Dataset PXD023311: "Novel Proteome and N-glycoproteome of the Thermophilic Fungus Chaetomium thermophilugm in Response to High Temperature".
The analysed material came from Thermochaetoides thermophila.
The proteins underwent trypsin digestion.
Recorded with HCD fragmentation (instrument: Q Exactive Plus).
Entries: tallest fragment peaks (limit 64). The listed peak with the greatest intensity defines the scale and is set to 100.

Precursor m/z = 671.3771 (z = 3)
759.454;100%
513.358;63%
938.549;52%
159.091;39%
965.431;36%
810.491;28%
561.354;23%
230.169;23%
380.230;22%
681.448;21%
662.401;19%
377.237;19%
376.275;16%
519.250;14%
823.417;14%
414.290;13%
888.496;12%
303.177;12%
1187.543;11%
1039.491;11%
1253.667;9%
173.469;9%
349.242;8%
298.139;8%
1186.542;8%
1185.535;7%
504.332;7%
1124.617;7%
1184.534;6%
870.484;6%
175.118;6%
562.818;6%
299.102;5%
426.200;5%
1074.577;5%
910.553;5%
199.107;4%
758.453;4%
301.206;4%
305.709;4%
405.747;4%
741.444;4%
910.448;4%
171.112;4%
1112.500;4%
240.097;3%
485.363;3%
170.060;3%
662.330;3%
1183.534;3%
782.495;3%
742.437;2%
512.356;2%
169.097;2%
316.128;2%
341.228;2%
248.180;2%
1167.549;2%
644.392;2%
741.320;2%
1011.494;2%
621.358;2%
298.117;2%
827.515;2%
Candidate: (tmt)-AIVPAEQWEPTGQK(tmt) (firm)
Modifications: a TMT 6/10/11-plex tag on the N-terminus and a TMT 6/10/11-plex tag on K14
Elemental formula: C86[13C]8H148N20[15N]2O26
Monoisotopic mass: 2011.1144 Da
Share of listed intensity explained: 70%
Backbone bonds with an ion: 12 of 13
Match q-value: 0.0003
Taxon: Chaetomium thermophilum
Residues whose order the peaks leave open: P4-A5
Peak assignments:
m/z 159.091: imm W
m/z 169.097: internal PA
m/z 171.112: internal PT-CO
m/z 199.107: internal PT
m/z 230.169: cleaved tag
m/z 298.117: internal WE-H2O
m/z 298.139: internal PAE
m/z 301.206: b1
m/z 316.128: internal WE
m/z 376.275: y1
m/z 380.230: y5^2
m/z 414.290: b2
m/z 426.200: internal PAEQ
m/z 485.363: a3
m/z 504.332: y2
m/z 513.358: b3
m/z 561.354: y3
m/z 644.392: y4-H2O
m/z 662.401: y4
m/z 681.448: b5
m/z 741.320: internal PAEQWE
m/z 741.444: y5-H2O
m/z 759.454: y5
m/z 782.495: a6
m/z 810.491: b6
m/z 870.484: y6-H2O
m/z 888.496: y6
m/z 910.553: a7
m/z 938.549: b7
m/z 1074.577: y7
m/z 1124.617: b8
m/z 1253.667: b9
Looks chimeric with: (tmt)-FPFSDSEQR (2+, m/z 671.33): y1 175.118, y2 303.177, y4 519.250, b3 621.358, b5 823.417, b6 910.448, y8 965.431, b7 1039.491, b8 1167.549